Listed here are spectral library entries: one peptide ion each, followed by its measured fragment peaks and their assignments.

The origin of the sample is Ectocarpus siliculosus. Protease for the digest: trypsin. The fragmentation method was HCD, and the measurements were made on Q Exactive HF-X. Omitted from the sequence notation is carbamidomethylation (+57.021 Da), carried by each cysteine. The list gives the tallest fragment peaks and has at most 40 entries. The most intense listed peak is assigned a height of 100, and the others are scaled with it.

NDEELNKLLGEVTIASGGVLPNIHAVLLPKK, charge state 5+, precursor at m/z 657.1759
226.156 ... 19 <internal PK>
230.078 ... 22 <b2>
243.134 ... 14 <internal EL>
288.204 ... 12
294.146 ... 16
300.157 ... 11 <internal LGE>
301.152 ... 15 <internal SGGV>
302.287 ... 14
312.156 ... 23
359.120 ... 10 <b3>
369.178 ... 16
372.261 ... 40 <y3>
441.200 ... 18
485.346 ... 11 <y4>
488.320 ... 22
575.351 ... 65
615.391 ... 100 <y11++>
626.276 ... 16
628.311 ... 23 <b11++>
671.932 ... 58 <y12++>
688.436 ... 67
719.365 ... 22 <b13-H2O++>
728.375 ... 19 <b13++>
739.359 ... 18
745.432 ... 11
749.973 ... 19 <y14++>
750.481 ... 19 <y14++ isotope>
778.490 ... 35 <y15++>
816.494 ... 17
822.005 ... 36 <y16++>
848.520 ... 11 <y17-H2O++>
856.493 ... 15
857.520 ... 21 <y17++>
858.521 ... 30
873.517 ... 67
905.593 ... 20 <y8>
956.460 ... 23 <b8>
1069.551 ... 23 <b9>
1229.774 ... 51 <y11>
1255.630 ... 16 <b11>
ID confidence: very high